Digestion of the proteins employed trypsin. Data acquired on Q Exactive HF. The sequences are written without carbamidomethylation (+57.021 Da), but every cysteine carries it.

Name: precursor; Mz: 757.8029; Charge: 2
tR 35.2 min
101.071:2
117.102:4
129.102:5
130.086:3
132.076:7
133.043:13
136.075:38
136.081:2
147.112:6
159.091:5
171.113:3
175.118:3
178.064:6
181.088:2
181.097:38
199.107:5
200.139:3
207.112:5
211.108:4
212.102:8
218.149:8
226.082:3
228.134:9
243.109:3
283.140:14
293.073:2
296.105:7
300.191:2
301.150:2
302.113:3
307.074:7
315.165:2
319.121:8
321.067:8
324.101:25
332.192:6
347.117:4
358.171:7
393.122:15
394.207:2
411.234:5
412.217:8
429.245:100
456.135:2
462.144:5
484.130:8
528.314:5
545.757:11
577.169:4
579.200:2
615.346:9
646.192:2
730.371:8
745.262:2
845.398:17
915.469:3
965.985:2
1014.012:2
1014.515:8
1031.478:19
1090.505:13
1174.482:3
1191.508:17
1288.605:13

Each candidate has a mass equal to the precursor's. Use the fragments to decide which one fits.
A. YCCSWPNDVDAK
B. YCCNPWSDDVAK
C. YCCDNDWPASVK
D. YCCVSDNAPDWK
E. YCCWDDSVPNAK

Option E, YCCWDDSVPNAK.

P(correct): 99%
Annotation: 147.11 y1, 218.15 y2, 332.19 y3, 429.25 y4, 528.31 y5, 615.35 y6, 730.37 y7, 845.40 y8, 1031.48 y9, 1191.51 y10, 324.10 b2, 484.13 b3, 129.10 y1-18, 130.09 y1-17, 200.14 y2-18, 315.17 y3-17, 411.23 y4-18, 412.22 y4-17, 1174.48 y10-17, 296.11 a2, 456.14 a3, 212.10 PN internal, 283.14 PNA internal, 293.07 CC-28 internal, 302.11 WD internal, 319.12 CW-28 internal, 321.07 CC internal, 347.12 CW internal, 462.14 CWD internal, 577.17 CWDD internal, 133.04 Imm-C(cam), 136.08 Imm-Y, 159.09 Imm-W